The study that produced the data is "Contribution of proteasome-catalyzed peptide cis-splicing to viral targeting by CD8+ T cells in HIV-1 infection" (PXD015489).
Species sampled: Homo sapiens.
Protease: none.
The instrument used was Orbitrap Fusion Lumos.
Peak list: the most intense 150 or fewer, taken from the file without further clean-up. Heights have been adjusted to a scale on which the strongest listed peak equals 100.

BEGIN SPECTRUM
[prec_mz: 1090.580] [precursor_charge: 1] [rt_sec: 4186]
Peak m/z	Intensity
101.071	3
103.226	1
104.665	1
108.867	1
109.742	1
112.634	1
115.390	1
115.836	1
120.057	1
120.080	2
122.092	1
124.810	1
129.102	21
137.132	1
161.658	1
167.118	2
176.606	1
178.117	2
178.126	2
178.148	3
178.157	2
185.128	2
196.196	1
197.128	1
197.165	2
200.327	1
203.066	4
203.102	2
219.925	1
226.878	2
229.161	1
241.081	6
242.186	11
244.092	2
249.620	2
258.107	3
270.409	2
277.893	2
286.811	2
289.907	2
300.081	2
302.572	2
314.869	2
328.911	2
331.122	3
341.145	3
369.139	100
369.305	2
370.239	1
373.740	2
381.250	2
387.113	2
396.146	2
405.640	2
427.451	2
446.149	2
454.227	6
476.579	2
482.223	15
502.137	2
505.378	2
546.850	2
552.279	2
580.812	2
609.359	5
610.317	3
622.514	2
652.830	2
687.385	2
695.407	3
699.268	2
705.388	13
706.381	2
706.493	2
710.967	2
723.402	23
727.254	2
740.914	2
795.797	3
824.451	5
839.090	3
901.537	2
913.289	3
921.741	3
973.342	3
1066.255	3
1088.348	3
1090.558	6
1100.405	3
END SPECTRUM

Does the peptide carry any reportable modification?
Yes, record cyclisation to pyroglutamate on the N-terminus.

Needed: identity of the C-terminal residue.
F, phenylalanine.

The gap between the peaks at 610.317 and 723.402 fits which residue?
The gap equals 113.085 and corresponds to leucine or isoleucine (L/I), which has a residue mass of 113.084.

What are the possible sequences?
[Gln->pyro-Glu]-QEQLKITTF - confident, 99%

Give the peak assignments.
- 101.071: Imm-Q
- 120.080: Imm-F
- 203.102: int TT
- 241.081: b2
- 242.186: int LK
- 258.107: int EQ
- 341.145: a3
- 369.139: b3
- 454.227: a4
- 482.223: b4
- 609.359: y5
- 610.317: b5
- 695.407: a6
- 705.388: b6-H2O
- 706.381: b6-NH3
- 723.402: b6
- 824.451: b7

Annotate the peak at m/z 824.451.
That peak, m/z 824.451, is b7: the first 7 residues (QEQLKIT), charge 1+.

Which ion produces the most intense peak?
The ion at m/z 369.139 is b3, corresponding to the first 3 residues (QEQ), charge 1+.

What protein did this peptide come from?
Nuclear pore complex protein Nup155 (NUP155, O75694), residues 815 to 823.

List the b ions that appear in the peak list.
b2, b3, b4, b5, b6 and b7.